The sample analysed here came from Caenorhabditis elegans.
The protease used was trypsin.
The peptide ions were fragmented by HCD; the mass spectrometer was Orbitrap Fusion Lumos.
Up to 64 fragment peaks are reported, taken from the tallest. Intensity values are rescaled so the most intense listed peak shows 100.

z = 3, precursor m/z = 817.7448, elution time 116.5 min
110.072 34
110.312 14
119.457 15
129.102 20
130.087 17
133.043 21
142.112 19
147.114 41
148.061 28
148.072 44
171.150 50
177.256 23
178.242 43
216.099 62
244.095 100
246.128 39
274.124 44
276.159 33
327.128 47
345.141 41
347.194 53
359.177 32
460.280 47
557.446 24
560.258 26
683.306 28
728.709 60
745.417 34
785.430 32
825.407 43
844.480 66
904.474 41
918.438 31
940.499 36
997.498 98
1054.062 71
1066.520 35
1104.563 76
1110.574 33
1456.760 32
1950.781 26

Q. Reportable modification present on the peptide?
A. No, none.

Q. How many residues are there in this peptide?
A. The peptide is 22 residues long.

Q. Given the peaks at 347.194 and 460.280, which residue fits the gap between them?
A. Spacing 113.086 -> leucine or isoleucine (L/I), residue mass 113.084.

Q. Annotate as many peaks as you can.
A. 110.072 (imm. H), 129.102 (y1-H2O+), 130.087 (y1-NH3+), 147.114 (y1+), 216.099 (a2+), 244.095 (b2+), 276.159 (y2+), 327.128 (b3-H2O+), 345.141 (b3+), 347.194 (y3+), 460.280 (y4+), 745.417 (y7+), 785.430 (y14++), 844.480 (y8+), 904.474 (y16++), 918.438 (b16++), 997.498 (y18++), 1054.062 (y19++), 1066.520 (b10+), 1104.563 (y20++), 1456.760 (y13+)

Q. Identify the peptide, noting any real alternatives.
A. NETLDATHLAEFHQVEGVIAEK 99%

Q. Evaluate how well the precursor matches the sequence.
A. Calculation gives m/z 817.7432, hence an error of +2.0 ppm.

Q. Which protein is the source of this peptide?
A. phenylalanine--tRNA ligase (fars-1, Q9GYS8), residues 414 to 435.